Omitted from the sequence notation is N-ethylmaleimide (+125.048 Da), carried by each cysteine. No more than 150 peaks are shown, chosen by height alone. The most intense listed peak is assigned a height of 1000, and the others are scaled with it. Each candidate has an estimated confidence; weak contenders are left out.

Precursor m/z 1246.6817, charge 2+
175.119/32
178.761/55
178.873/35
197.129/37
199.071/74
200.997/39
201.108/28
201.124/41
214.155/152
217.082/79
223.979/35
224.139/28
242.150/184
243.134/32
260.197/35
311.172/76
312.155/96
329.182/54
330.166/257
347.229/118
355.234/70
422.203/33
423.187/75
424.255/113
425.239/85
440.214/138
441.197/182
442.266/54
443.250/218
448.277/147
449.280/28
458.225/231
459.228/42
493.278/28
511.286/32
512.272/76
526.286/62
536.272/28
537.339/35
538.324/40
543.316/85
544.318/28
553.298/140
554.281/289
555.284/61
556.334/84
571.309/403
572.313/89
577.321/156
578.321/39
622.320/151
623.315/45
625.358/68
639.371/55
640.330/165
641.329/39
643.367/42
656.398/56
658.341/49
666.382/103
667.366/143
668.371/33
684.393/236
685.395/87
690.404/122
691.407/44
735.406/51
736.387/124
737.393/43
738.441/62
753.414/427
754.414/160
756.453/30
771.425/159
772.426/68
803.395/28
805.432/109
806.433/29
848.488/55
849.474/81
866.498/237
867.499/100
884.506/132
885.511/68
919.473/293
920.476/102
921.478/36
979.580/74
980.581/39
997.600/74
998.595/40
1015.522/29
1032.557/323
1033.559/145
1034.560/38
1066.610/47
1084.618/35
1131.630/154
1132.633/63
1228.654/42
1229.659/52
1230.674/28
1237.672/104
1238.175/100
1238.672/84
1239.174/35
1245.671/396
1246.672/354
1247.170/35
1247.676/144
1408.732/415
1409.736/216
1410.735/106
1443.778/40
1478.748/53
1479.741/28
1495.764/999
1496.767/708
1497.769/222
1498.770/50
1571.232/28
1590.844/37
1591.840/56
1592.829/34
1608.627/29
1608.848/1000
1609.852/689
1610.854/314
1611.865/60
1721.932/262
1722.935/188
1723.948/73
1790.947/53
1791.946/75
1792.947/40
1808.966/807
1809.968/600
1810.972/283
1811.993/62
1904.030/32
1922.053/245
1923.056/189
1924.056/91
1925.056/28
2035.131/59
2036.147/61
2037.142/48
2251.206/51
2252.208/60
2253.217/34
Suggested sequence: QISELISILSYNVLNDIETSLK (confidence 99%)
Mods: none
Calculated mass: 2491.3421 Da
Mass error: +2.7 ppm
Explained intensity: 85%
Bond coverage: 18 of 21
Protein's organism: Drosophila melanogaster
Ion assignments:
260.20,y2
347.23,y3
448.28,y4
577.32,y5
690.40,y6
805.43,y7
919.47,y8
1032.56,y9
1131.63,y10
1408.73,y12
1495.76,y13
1608.85,y14
1721.93,y15
1808.97,y16
1922.05,y17
2035.13,y18
2251.21,y20
242.15,b2
329.18,b3
458.23,b4
571.31,b5
684.39,b6
771.43,b7
884.51,b8
997.60,b9
1084.62,b10
1015.52,y9-NH3
1478.75,y13-NH3
1590.84,y14-H2O
1790.95,y16-H2O
1791.95,y16-NH3
1904.03,y17-H2O
224.14,b2-H2O
311.17,b3-H2O
312.16,b3-NH3
440.21,b4-H2O
441.20,b4-NH3
553.30,b5-H2O
554.28,b5-NH3
666.38,b6-H2O
667.37,b6-NH3
753.41,b7-H2O
866.50,b8-H2O
979.58,b9-H2O
1066.61,b10-H2O
1443.78,b13-NH3
214.16,a2
543.32,a5
656.40,a6
1237.67,p-H2O²⁺
1246.67,p²⁺
199.07,internal SE-H2O
201.12,internal IS
217.08,internal SE
243.13,internal EL
330.17,internal ISE
443.25,internal ISEL
449.28,y4 M+1
459.23,b4 M+1
544.32,a5 M+1
555.28,b5-NH3 M+1
572.31,b5 M+1
578.32,y5 M+1
668.37,b6-NH3 M+1
685.40,b6 M+1
691.41,y6 M+1
754.41,b7-H2O M+1
772.43,b7 M+1
806.43,y7 M+1
867.50,b8-H2O M+1
885.51,b8 M+1
920.48,y8 M+1
921.48,y8 M+2
980.58,b9-H2O M+1
998.60,b9 M+1
1033.56,y9 M+1
1034.56,y9 M+2
1132.63,y10 M+1
1238.18,p-H2O²⁺ M+1
1238.67,p-H2O²⁺ M+2
1239.17,p-H2O²⁺ M+3
1247.17,p²⁺ M+1
1409.74,y12 M+1
1410.74,y12 M+2
1479.74,y13-NH3 M+1
1496.77,y13 M+1
1497.77,y13 M+2
1498.77,y13 M+3
1591.84,y14-H2O M+1
1609.85,y14 M+1
1610.85,y14 M+2
1611.87,y14 M+3
1722.94,y15 M+1
1723.95,y15 M+2
1792.95,y16-NH3 M+1
1809.97,y16 M+1
1810.97,y16 M+2
1923.06,y17 M+1
1924.06,y17 M+2
1925.06,y17 M+3
2036.15,y18 M+1
2037.14,y18 M+2
2252.21,y20 M+1
2253.22,y20 M+2

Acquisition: The biological material was derived from Drosophila melanogaster. The protein sample was treated with trypsin for digestion. Spectra were acquired by HCD fragmentation; the instrument was Q Exactive Plus.